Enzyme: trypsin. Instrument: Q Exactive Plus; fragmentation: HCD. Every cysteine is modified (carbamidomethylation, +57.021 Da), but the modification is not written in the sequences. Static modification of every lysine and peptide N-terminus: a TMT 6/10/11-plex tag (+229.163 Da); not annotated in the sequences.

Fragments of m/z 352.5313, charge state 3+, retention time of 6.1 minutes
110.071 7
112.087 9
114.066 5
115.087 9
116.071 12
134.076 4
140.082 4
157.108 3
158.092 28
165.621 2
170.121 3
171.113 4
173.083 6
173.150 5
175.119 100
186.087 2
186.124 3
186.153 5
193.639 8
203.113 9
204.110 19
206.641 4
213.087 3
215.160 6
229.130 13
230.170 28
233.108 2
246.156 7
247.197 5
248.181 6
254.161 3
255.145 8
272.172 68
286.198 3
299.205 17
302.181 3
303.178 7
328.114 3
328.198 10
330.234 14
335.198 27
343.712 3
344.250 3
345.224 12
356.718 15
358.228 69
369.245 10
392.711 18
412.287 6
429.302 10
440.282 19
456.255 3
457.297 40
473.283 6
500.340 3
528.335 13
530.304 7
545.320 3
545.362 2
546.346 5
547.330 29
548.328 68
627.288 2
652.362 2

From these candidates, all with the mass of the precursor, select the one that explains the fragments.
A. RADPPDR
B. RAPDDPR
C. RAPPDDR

B fits best. Series b and y, matched ions: 3 for A, 5 for B and 2 for C.

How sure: 90%
Explained peaks: 175.119 [y1] | 272.172 [y2] | 193.639 [b1^2+] | 335.198 [b4^2+] | 392.711 [b5^2+] | 157.108 [y1-H2O] | 158.092 [y1-NH3] | 254.161 [y2-H2O] | 255.145 [y2-NH3] | 440.282 [b2-NH3] | 652.362 [b4-NH3] | 328.114 [internal PDD] | 112.087 [immonium R-NH3] | 230.170 [tag ion]